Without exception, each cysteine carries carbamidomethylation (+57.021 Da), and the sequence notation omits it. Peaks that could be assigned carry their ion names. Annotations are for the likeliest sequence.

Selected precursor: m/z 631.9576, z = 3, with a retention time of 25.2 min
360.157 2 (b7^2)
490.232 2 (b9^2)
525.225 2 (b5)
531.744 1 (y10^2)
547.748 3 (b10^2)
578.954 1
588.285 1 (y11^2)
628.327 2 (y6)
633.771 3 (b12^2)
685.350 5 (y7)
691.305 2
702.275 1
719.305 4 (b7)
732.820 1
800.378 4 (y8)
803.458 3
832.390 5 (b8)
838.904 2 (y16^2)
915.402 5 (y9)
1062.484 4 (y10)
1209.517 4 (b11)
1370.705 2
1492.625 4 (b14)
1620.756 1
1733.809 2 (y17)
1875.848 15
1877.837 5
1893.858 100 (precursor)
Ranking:
1) CGGHLGHIFDDGPEPTGK | 99%
Modifications: only the fixed ones; Formula: C81H120N24O27S; Calculated mass: 1892.8475 Da; Matched intensity: 83%; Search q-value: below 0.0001; Observed mass: 1892.851 Da; Order not shown by the fragments: G3-L5, G6-H7, P13-E14, P15-K18

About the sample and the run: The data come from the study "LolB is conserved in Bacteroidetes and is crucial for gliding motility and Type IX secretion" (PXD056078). Biological source: Flavobacterium johnsoniae. Digestion enzyme: trypsin. Data acquired on timsTOF Pro.